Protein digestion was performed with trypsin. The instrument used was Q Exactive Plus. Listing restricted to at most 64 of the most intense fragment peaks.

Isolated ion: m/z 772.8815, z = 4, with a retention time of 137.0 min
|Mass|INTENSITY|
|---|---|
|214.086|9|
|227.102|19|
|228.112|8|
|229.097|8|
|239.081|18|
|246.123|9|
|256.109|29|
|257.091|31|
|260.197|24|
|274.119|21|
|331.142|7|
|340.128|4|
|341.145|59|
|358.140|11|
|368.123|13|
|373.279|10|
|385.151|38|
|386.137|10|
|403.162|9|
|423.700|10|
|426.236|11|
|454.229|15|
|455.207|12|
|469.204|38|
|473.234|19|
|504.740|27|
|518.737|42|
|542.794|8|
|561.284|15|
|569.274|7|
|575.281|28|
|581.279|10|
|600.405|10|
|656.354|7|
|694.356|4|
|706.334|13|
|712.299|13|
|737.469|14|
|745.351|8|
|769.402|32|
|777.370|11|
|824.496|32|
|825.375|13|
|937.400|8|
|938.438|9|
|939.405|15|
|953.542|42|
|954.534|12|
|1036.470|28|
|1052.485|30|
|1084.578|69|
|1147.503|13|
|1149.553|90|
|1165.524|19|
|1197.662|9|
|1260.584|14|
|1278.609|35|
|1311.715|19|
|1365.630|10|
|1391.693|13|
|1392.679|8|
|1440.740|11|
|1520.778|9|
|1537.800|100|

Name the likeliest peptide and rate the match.
WSEPPTC(+57.02)LHAC(+57.02)VIPENIMESHNIILK, probability 0.99

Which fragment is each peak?
246.12 [a2] | 256.11 [b2-H2O] | 260.20 [y2] | 274.12 [b2] | 331.14 [AC(+57.02)V internal] | 341.15 [PEN internal] | 373.28 [y3] | 385.15 [b3-H2O] | 403.16 [b3] | 454.23 [IPEN internal] | 542.79 [y9^2] | 569.27 [PPTC(+57.02)L internal] | 600.41 [y5] | 656.35 [y11^2] | 706.33 [PPTC(+57.02)LH internal] | 737.47 [y6] | 769.40 [y13^2] | 824.50 [y7] | 953.54 [y8] | 1084.58 [y9] | 1197.66 [y10] | 1311.72 [y11] | 1440.74 [y12] | 1520.78 [y13-NH3] | 1537.80 [y13]